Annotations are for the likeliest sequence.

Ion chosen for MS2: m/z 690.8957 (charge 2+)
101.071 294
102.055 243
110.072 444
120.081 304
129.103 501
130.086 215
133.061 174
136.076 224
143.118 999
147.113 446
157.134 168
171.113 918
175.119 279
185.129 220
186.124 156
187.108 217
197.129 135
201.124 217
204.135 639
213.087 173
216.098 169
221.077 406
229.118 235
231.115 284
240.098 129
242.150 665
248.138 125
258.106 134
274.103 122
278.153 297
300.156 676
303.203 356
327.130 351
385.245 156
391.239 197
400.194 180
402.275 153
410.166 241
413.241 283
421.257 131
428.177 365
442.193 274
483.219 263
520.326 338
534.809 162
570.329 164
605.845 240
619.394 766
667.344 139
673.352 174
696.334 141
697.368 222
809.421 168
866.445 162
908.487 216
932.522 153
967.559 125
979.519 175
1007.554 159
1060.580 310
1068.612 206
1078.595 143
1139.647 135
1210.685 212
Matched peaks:
immonium H 110.072
y1-18 129.103
y1-17 130.086
a2 143.118
y1 147.113
b2 171.113
y2-18 186.124
y2-17 187.108
y2 204.135
b3 242.150
y3 303.203
y4-17 385.245
y4 402.275
y10^2 534.809
y11^2 570.329
y12^2 605.845
b9 866.445
y9 967.559
b10 979.519
b11-18 1060.580
y10 1068.612
b11 1078.595
y11 1139.647
y12 1210.685
Call: AVAATDSHLLVVGK
Match confidence: 99%
Mods: none
Calculated monoisotopic mass: 1379.7773 Da
Precursor neutral mass: 1379.777 Da
Order taken from the database: A1-V2, D6-L9

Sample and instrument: Digestion protease: trypsin. Run on Q Exactive.